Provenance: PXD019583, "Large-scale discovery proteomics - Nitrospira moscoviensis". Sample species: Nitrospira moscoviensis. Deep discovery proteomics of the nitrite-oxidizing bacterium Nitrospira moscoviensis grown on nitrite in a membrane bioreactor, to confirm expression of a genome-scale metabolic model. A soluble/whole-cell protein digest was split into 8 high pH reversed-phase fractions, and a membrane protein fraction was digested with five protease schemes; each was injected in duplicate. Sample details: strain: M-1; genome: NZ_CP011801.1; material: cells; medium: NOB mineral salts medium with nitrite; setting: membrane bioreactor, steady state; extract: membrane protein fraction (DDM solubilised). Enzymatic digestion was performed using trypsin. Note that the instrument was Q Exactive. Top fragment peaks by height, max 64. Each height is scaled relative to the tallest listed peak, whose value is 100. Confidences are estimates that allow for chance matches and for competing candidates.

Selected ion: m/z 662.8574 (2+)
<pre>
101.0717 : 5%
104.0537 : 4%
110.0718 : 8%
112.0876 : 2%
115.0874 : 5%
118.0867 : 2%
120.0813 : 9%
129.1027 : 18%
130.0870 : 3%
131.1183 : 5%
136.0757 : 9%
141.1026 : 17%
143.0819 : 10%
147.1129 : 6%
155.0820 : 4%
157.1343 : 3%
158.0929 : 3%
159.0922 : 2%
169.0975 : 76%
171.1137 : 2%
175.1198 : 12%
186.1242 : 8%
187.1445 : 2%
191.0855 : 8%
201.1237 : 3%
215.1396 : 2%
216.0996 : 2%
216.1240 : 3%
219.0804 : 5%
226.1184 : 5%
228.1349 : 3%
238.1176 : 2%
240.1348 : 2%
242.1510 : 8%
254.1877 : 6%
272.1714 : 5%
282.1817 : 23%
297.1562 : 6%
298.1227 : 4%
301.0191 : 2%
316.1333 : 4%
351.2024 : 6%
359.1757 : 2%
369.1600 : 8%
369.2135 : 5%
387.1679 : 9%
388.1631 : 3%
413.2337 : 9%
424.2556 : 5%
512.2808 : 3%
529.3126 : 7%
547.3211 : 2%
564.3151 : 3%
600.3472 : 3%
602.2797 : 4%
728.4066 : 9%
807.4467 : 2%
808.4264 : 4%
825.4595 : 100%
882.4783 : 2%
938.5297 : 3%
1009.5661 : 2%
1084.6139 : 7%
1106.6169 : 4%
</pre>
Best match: SMPALPGAAPAVSR - 0.99
Elemental formula: C57H97N17O17S
Calculated monoisotopic mass: 1323.6969 Da
Cleavages seen: 8 of 13
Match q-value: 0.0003
Source protein: NADH-quinone oxidoreductase, membrane subunit M (nuoM, A0A0K2G7P2)
Organism: Nitrospira moscoviensis
Precursor neutral mass: 1323.700 Da
Explained peaks:
<pre>
101.0717 : 5% "none"
104.0537 : 4% "imm(M)"
110.0718 : 8% "none"
112.0876 : 2% "imm(R-NH3)"
115.0874 : 5% "none"
118.0867 : 2% "none"
120.0813 : 9% "none"
129.1027 : 18% "none"
130.0870 : 3% "none"
131.1183 : 5% "none"
136.0757 : 9% "none"
141.1026 : 17% "none"
143.0819 : 10% "none"
147.1129 : 6% "none"
155.0820 : 4% "none"
157.1343 : 3% "none"
158.0929 : 3% "y1-NH3"
159.0922 : 2% "none"
169.0975 : 76% "none"
171.1137 : 2% "none"
175.1198 : 12% "y1"
186.1242 : 8% "none"
187.1445 : 2% "none"
191.0855 : 8% "a2"
201.1237 : 3% "none"
215.1396 : 2% "none"
216.0996 : 2% "none"
216.1240 : 3% "none"
219.0804 : 5% "b2"
226.1184 : 5% "internal-PGA"
228.1349 : 3% "none"
238.1176 : 2% "none"
240.1348 : 2% "internal-AAP"
242.1510 : 8% "none"
254.1877 : 6% "none"
272.1714 : 5% "none"
282.1817 : 23% "internal-PAL"
297.1562 : 6% "internal-PGAA"
298.1227 : 4% "b3-H2O"
301.0191 : 2% "none"
316.1333 : 4% "b3"
351.2024 : 6% "none"
359.1757 : 2% "a4"
369.1600 : 8% "b4-H2O"
369.2135 : 5% "none"
387.1679 : 9% "b4"
388.1631 : 3% "none"
413.2337 : 9% "y9^2+"
424.2556 : 5% "none"
512.2808 : 3% "y5-NH3"
529.3126 : 7% "y5"
547.3211 : 2% "none"
564.3151 : 3% "none"
600.3472 : 3% "y6"
602.2797 : 4% "none"
728.4066 : 9% "y8"
807.4467 : 2% "y9-H2O"
808.4264 : 4% "y9-NH3"
825.4595 : 100% "y9"
882.4783 : 2% "none"
938.5297 : 3% "none"
1009.5661 : 2% "none"
1084.6139 : 7% "none"
1106.6169 : 4% "none"
</pre>